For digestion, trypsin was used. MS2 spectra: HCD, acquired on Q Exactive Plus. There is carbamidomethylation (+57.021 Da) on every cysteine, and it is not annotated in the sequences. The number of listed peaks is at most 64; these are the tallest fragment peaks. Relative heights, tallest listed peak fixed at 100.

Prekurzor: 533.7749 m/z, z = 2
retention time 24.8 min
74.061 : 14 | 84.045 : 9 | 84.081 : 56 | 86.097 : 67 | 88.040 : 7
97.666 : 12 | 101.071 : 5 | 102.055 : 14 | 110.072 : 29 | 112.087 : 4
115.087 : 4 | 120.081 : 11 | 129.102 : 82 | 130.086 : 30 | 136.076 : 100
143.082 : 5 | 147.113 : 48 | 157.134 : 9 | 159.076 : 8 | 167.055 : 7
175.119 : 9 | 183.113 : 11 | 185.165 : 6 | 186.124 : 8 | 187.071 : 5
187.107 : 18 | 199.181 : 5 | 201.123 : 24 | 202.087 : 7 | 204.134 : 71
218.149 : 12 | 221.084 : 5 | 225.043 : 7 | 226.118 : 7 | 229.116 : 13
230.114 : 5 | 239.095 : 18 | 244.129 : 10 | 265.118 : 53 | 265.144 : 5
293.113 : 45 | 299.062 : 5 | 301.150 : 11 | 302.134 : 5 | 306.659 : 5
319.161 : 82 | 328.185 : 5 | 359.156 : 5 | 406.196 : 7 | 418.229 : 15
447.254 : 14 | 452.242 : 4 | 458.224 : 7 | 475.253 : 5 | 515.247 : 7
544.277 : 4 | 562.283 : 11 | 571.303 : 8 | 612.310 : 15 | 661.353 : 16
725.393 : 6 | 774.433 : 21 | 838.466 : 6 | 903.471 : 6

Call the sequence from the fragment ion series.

Since the precursor at m/z 533.7749 has charge 2+, its neutral mass is 1065.535 Da.

y ions in order from the C-terminus, measured from water plus a proton (19.018):
y1 147.113: +128.095 = K
y2 204.134: +57.021 = G
y3 319.161: +115.027 = D
y4 447.254: +128.093 = K
y5 562.283: +115.029 = D
y6 661.353: +99.070 = V
y7 774.433: +113.080 = L/I
y8 903.471: +129.038 = E
Beyond the last y ion, up to the whole peptide (MH+): 163.07 = Y

The b series is read from the N-terminus and starts from a proton (1.007):
b2 293.113: +292.106 = a mass that would fit E + Y
b3 406.196: +113.083 = L/I

Sequence matched: YELVDKDGK (theoretical mass 1065.534 Da). The steps do not tell L from I, so the letters chosen there are not shown by the ladders.

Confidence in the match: 0.99
What each peak is:
84.045	Imm-E-H2O
84.081	Imm-K-NH3
86.097	Imm-L/I
88.040	Imm-D
102.055	Imm-E
129.102	y_1-H2O
130.086	y_1-NH3
136.076	Imm-Y
147.113	y_1
186.124	y_2-H2O
187.107	y_2-NH3
204.134	y_2
244.129	int(DK)
265.118	a_2
293.113	b_2
301.150	y_3-H2O
302.134	y_3-NH3
319.161	y_3
328.185	int(LVD)
359.156	int(DKD)
406.196	b_3
447.254	y_4
452.242	y_8 2+
458.224	int(VDKD)
544.277	y_5-H2O
562.283	y_5
661.353	y_6
774.433	y_7
903.471	y_8